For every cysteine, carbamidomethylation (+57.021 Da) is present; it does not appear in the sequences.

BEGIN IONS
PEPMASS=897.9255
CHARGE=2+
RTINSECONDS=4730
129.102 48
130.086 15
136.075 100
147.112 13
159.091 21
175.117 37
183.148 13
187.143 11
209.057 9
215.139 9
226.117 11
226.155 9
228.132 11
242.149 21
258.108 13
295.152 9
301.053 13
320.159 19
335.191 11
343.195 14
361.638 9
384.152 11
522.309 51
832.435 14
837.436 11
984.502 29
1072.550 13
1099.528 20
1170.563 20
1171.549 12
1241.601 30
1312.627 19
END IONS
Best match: VGYYAAADFWEPLHR (confidence 99%)
PTMs: none
Formula: C86H115N21O22
Bonds covered: 9 of 14
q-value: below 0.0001
Protein match: Putative 2-deoxycytidine 5-triphosphate deaminase (NITMOv2_4080, A0A0K2GHY9)
Protein's organism: Nitrospira moscoviensis
Neutral mass: 1793.836 Da
Assignments:
m/z 136.08: immonium Y
m/z 522.31: y4
m/z 129.10: a2
m/z 175.12: y1
m/z 1241.60: y10
m/z 984.50: y7
m/z 159.09: immonium W
m/z 1170.56: y9
m/z 1099.53: y8
m/z 1312.63: y11
m/z 320.16: b3
m/z 258.11: int(AAD)
m/z 837.44: y6
m/z 384.15: int(GYY)
m/z 295.15: y2-17

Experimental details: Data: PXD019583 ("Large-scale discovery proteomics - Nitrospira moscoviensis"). Organism of origin: Nitrospira moscoviensis. Soluble proteins: bead/sonication lysis, TCA precipitation, urea, DTT/IAM, trypsin, high pH RP fractionation (8 fractions). Membranes: French press, ultracentrifugation, DDM solubilisation, LysC/trypsin/chymotrypsin digests, Oasis HLB. Nano-LC DDA on Q Exactive Plus, duplicate injections. Experimental condition: run type: fraction series; strain: M-1; genome: NZ_CP011801.1; material: cells; medium: NOB mineral salts medium with nitrite; setting: membrane bioreactor, steady state; extract: soluble protein fraction, high pH reversed-phase fractionated; fraction: high pH fraction 6. The digest was prepared with trypsin.